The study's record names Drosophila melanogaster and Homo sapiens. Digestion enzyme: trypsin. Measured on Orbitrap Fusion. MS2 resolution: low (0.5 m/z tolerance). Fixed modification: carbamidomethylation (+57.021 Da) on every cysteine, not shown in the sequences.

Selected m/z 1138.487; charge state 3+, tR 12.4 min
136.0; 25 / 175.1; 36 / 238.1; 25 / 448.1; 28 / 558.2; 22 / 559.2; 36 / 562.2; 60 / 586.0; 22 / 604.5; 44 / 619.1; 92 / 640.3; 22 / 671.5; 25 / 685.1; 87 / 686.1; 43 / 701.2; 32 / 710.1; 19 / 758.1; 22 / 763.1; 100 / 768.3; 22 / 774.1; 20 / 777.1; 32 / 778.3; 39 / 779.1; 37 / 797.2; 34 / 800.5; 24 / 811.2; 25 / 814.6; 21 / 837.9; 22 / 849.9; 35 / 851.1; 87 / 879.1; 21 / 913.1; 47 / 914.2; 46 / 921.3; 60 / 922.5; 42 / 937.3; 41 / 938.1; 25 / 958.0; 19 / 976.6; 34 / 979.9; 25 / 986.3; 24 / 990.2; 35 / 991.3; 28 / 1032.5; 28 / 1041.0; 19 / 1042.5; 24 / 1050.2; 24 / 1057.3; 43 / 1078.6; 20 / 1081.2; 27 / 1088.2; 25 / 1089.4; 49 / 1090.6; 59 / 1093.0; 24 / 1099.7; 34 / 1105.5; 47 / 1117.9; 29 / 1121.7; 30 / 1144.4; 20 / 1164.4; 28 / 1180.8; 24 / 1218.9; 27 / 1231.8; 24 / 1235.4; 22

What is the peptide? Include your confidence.
1. RNESVVNNGSSLEM(ox)GGNESNSANEASGSGGGSGER - 0.99

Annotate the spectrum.
- 175.1: y1
- 448.1: y4
- 562.2: y6
- 619.1: y7
- 763.1: y9
- 849.9: y10
- 921.3: y11
- 1050.2: y12
- 1164.4: y13
- 1235.4: y14
- 1078.6: y23^2
- 136.0: b2^2
- 586.0: b5
- 685.1: b6
- 913.1: b8
- 1057.3: b10
- 1144.4: b11
- 558.2: a5
- 686.1: b6+i
- 922.5: y11+i

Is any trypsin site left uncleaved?
Number missed: 1, directly after R1.

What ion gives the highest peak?
At m/z 763.1: y9, corresponding to the last 9 residues (GSGGGSGER), charge 1+.

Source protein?
Inhibitor of growth protein (Dmel\CG7379, Q9VEF5, Drosophila melanogaster), residues 236 to 270.

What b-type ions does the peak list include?
b2, b5, b6, b8, b10 and b11.